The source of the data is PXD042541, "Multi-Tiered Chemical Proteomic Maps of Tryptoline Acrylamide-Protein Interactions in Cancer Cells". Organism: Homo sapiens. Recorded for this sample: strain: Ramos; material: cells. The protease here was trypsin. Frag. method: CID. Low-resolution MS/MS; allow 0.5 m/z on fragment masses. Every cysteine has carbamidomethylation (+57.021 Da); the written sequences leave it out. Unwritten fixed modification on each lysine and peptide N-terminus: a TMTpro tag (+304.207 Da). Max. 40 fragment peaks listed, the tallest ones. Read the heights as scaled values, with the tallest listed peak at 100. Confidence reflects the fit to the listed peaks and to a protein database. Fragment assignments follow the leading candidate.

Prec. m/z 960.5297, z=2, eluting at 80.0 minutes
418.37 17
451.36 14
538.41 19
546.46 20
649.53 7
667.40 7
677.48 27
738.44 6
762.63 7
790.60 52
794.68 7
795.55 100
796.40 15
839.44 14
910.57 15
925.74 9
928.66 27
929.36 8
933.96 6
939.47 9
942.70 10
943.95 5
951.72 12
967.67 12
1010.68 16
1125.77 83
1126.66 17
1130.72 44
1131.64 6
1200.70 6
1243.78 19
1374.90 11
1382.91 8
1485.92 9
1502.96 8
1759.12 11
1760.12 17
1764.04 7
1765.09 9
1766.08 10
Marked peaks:
451.36  y1 +K
538.41  y2 +S
667.40  y3 +E
738.44  y4 +A
795.55  y5 +G
910.57  y6 +N[Deamidated]
967.67  y7 +G
1130.72  y8 +Y
1243.78  y9 +I
1374.90  y10 +M
1502.96  y11 +Q
418.37  b1 +L
546.46  b2 +Q
677.48  b3 +M
790.60  b4 +I
1010.68  b6 +YG
1125.77  b7 +N[Deamidated]
1382.91  b10 +GAE
762.63  a4
925.74  a5
951.72  precursor-H2O++
796.40  y5 iso1
1126.66  b7 iso1
1131.64  y8 iso1
ID: LQMIYGN[Deamidated]GAESK
ID confidence: 0.99
Modified residues: deamidation on N7
Mass error: +6.7 ppm
Bond coverage: 11 of 11
Source protein: Nuclear GTPase SLIP-GC (NUGGC, Q68CJ6)
Residues: 200-211
Neutral mass: 1919.045 Da
Stretches of unproven order: none